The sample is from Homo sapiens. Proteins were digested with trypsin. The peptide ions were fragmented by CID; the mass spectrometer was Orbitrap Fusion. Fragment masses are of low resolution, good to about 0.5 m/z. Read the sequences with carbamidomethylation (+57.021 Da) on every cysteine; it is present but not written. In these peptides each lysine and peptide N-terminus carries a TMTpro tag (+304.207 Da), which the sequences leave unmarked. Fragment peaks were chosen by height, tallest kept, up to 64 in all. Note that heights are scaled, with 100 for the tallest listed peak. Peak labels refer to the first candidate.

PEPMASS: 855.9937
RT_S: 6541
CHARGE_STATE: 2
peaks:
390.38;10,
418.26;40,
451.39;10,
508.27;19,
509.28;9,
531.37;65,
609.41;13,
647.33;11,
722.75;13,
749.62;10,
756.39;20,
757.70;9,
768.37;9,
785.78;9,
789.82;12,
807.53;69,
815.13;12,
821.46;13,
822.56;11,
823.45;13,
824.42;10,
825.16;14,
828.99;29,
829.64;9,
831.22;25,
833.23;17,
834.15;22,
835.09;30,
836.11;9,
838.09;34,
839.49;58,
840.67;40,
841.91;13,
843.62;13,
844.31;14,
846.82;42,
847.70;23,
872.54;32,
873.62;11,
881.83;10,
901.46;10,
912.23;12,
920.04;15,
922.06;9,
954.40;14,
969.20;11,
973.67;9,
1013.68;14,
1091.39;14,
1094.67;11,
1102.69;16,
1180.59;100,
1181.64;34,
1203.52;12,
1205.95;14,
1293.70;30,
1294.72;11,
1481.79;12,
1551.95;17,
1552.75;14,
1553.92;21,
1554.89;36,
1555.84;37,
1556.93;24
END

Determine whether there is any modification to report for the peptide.
No, none.

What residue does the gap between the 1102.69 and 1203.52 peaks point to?
The difference is 100.83, which corresponds to threonine (T), residue mass 101.05.

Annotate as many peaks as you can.
451.39 [y1 +K], 508.27 [y2 +G], 609.41 [y3 +T], 839.49 [y5 +TE], 954.40 [y6 +D], 1180.59 [y8 +PE], 1293.70 [y9 +L], 647.33 [y9++], 418.26 [b1 +L], 531.37 [b2 +L], 872.54 [b5 +PED], 973.67 [b6 +T], 1102.69 [b7 +E], 1203.52 [b8 +T], 821.46 [y5-H2O], 390.38 [a1], 846.82 [precursor-H2O++], 840.67 [y5 iso1], 873.62 [b5 iso1], 1181.64 [y8 iso1], 1294.72 [y9 iso1]

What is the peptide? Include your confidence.
1. LLPEDTETGK: 0.99

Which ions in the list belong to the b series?
b1, b2, b5, b6, b7 and b8.

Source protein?
E3 ubiquitin-protein ligase RNF169 (RNF169, Q8NCN4), residues 211 to 220.

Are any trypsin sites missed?
Zero missed sites.